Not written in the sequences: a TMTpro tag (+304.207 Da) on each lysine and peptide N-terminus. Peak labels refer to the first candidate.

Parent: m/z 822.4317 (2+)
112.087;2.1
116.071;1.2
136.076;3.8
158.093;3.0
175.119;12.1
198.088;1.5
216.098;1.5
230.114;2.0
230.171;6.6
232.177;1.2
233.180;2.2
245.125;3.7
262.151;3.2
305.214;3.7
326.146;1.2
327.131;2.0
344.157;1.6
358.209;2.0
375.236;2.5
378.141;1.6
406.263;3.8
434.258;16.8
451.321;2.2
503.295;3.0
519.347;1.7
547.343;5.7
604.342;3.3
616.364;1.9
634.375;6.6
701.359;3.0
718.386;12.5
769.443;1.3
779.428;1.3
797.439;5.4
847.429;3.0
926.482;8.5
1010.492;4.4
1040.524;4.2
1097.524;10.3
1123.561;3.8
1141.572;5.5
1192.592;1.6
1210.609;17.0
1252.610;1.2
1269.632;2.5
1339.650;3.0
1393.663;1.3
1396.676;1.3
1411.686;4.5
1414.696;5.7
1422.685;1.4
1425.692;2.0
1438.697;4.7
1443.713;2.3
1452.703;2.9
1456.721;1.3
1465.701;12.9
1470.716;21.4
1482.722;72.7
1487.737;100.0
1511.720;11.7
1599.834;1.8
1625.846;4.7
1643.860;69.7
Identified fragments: 112.087 [imm(R-NH3)], 136.076 [imm(Y)], 158.093 [y1-NH3], 175.119 [y1], 245.125 [y2-NH3], 262.151 [y2], 305.214 [whole tag], 326.146 [internal-NTQ-H2O], 344.157 [internal-NTQ], 358.209 [y3-NH3], 375.236 [y3], 406.263 [a1], 434.258 [b1], 503.295 [y4], 519.347 [a2], 547.343 [b2], 604.342 [y5], 616.364 [b3-H2O], 634.375 [b3], 701.359 [y6-NH3], 718.386 [y6], 769.443 [a4], 779.428 [b4-H2O], 797.439 [b4], 847.429 [y7], 926.482 [b5], 1010.492 [y8], 1040.524 [b6], 1097.524 [y9], 1123.561 [b7-H2O], 1141.572 [b7], 1192.592 [y10-H2O], 1210.609 [y10], 1252.610 [b8-NH3], 1269.632 [b8], 1643.860 [precursor]
Top candidate: EISYENTQISR
Confidence: high
Formula: C64[13C]7H115N17[15N]2O25
Intensity explained: 46%
Cleavages seen: 10 of 10
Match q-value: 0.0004
Observed mass: 1642.849 Da

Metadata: Biological source: Homo sapiens. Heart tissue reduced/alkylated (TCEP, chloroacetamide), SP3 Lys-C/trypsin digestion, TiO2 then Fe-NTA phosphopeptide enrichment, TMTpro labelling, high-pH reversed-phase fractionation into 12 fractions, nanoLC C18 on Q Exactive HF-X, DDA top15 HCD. Digestion enzyme: trypsin. Acquired on Q Exactive HF-X. Note that fragments of known charge are reported as if singly charged.